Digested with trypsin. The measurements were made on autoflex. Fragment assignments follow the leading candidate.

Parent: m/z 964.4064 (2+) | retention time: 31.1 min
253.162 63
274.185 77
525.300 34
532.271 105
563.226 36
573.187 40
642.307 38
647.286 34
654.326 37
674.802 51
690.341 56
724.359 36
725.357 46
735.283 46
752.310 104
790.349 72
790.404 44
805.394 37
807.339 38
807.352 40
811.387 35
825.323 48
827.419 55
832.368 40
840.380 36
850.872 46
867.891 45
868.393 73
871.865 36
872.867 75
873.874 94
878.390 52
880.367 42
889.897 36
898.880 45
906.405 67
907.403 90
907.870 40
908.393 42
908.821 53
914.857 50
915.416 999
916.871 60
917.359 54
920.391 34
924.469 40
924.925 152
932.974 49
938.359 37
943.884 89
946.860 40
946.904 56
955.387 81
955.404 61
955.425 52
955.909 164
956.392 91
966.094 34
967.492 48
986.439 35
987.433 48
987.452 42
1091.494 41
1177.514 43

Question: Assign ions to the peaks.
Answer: y2 +VR = 274.185 | y4 +EE = 532.271 | y6 +EE = 790.349 | y13 2+ = 907.870 | b5 = 752.310 | b6 +Q = 880.367 | b2-NH3 = 253.162 | b4-H3PO4 = 525.300 | b5-H3PO4 = 654.326 | b5-NH3 = 735.283 | parent-H3PO4 2+ = 915.416 | parent-H2O 2+ = 955.404 | parent-NH3 2+ = 955.909

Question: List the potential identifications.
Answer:
1. LRS[+79.9663]WEQEEEEEEVR (99%)

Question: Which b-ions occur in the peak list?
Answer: b5 and b6.

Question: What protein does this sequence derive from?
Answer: Apolipoprotein B receptor (APOBR, Q0VD83), residues 173 to 186.

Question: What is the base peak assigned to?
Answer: The ion parent-H3PO4 2+ accounts for m/z 915.416: the whole peptide after loss of phosphoric acid.

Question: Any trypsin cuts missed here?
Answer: The number of missed sites is 1: after R2.